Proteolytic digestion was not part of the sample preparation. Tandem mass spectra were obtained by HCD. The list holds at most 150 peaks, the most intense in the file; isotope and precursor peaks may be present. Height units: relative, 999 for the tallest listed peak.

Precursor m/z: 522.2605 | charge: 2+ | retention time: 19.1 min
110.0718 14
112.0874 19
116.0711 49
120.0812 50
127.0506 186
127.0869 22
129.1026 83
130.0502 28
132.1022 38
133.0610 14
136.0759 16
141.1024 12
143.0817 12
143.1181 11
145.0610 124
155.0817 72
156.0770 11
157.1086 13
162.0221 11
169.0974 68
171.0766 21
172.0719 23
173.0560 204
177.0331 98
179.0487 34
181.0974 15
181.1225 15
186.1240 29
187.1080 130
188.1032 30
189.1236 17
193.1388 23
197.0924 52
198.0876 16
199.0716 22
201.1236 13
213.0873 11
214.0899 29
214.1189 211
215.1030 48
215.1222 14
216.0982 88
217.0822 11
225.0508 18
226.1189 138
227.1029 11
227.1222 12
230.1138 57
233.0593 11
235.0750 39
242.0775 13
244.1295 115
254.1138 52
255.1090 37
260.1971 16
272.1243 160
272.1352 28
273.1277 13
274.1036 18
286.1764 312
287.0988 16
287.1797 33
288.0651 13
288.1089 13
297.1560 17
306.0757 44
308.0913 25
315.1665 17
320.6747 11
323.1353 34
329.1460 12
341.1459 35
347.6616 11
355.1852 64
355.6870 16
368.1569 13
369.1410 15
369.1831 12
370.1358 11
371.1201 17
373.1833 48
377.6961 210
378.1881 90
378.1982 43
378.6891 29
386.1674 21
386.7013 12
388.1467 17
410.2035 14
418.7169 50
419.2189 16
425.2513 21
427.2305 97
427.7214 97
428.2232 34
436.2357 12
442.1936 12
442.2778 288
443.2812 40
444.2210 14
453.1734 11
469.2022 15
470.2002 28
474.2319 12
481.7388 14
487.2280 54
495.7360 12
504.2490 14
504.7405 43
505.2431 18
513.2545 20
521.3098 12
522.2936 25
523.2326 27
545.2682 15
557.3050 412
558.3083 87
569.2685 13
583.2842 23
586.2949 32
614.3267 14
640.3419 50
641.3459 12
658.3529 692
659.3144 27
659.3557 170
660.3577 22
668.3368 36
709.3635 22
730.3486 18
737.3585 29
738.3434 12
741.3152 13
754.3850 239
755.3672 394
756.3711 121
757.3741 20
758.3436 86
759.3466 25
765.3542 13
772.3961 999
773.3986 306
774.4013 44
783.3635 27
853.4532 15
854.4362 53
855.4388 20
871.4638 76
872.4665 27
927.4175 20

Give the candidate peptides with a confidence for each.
{"GDVNTDRPGL": "99%"}

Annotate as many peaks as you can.
m/z 772.40: y7
m/z 658.35: y6
m/z 557.31: y5
m/z 755.37: y7-NH3
m/z 286.18: y3
m/z 773.40: y7 M+1
m/z 442.28: y4
m/z 754.39: y7-H2O
m/z 214.12: VN internal
m/z 377.70: y7-H2O²⁺
m/z 173.06: b2
m/z 659.36: y6 M+1
m/z 272.12: b3
m/z 187.11: DV-CO internal
m/z 145.06: a2
m/z 756.37: y7-NH3 M+1
m/z 244.13: a3
m/z 427.23: y8-H2O²⁺
m/z 427.72: y8-NH3²⁺
m/z 378.19: y7-NH3²⁺
m/z 216.10: NT internal
m/z 558.31: y5 M+1
m/z 758.34: b7
m/z 871.46: y8
m/z 155.08: PG internal
m/z 487.23: NTDR internal
m/z 854.44: y8-NH3
m/z 254.11: b3-H2O
m/z 640.34: y6-H2O
m/z 215.10: DV internal
m/z 373.18: TDR internal
m/z 774.40: y7 M+2
m/z 378.20: y7-H2O²⁺ M+1
m/z 443.28: y4 M+1
m/z 132.10: y1
m/z 428.22: y8-NH3²⁺ M+1
m/z 287.18: y3 M+1
m/z 188.10: NT-CO internal
m/z 186.12: VN-CO internal
m/z 378.69: y7-NH3²⁺ M+1
m/z 272.14: DR internal
m/z 872.47: y8 M+1
m/z 759.35: b7 M+1
m/z 660.36: y6 M+2
m/z 127.09: PG-CO internal
m/z 199.07: TD-H2O internal
m/z 425.25: y4-NH3
m/z 386.17: b4
m/z 757.37: y7-NH3 M+2
m/z 513.25: precursor-H2O²⁺
m/z 855.44: y8-NH3 M+1
m/z 112.09: Imm-R-NH3
m/z 730.35: a7
m/z 297.16: VNT-H2O internal
m/z 189.12: y2
m/z 315.17: VNT internal
m/z 198.09: NT-H2O internal
m/z 853.45: y8-H2O
m/z 469.20: b5-H2O
m/z 369.14: b4-NH3
m/z 215.12: VN internal M+1
m/z 741.32: b7-NH3
m/z 368.16: b4-H2O
m/z 273.13: b3 M+1
m/z 329.15: DVN internal
m/z 386.70: y7²⁺
m/z 641.35: y6-H2O M+1
m/z 436.24: y8²⁺
m/z 217.08: TD internal
m/z 320.67: y6-H2O²⁺

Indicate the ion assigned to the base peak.
The m/z 772.3961 peak is y7, meaning the last 7 residues (NTDRPGL), charge 1+.

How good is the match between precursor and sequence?
The m/z should be 522.2594 in theory, so the error is +2.0 ppm.